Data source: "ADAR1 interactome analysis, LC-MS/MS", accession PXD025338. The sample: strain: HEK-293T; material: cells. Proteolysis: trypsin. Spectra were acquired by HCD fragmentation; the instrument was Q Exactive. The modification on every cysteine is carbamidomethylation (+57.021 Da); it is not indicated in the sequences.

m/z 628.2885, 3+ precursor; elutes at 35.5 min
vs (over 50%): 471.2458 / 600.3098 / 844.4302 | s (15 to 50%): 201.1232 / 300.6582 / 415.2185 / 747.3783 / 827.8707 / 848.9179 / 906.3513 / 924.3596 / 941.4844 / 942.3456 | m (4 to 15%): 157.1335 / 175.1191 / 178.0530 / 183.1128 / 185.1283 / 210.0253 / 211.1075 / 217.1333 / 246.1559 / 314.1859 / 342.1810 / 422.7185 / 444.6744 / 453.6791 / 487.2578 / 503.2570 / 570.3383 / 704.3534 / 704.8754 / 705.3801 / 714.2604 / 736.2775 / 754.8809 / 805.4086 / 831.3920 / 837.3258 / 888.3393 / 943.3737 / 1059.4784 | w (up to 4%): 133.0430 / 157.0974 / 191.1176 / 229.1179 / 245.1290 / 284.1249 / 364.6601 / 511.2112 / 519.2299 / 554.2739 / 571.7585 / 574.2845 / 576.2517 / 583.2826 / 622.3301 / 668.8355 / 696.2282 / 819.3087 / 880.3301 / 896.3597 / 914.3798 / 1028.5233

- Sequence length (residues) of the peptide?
  Residues: 18.

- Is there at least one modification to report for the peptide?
  No, none to report.

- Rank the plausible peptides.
  1. EVGGGHGCTSPPFPQEAR	0.99

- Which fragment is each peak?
  133.0430: immonium C(cam)
157.0974: internal-VG
175.1191: y1
201.1232: a2
211.1075: b2-18
217.1333: internal-PF-28
229.1179: b2
245.1290: internal-PF
246.1559: y2
300.6582: y5^2+
342.1810: internal-PPF
422.7185: y7^2+
471.2458: y8^2+
503.2570: y4
511.2112: b11-18^2+
519.2299: b6-18
576.2517: b7-18
583.2826: y5-17
600.3098: y5
736.2775: b8-18
747.3783: y6
827.8707: y16^2+
837.3258: b9-18
844.4302: y7
924.3596: b10-18
941.4844: y8
1028.5233: y9

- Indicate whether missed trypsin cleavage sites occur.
  Missed sites: 0.

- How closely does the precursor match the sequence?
  Error in ppm: +0.5 (calculated m/z 628.2882).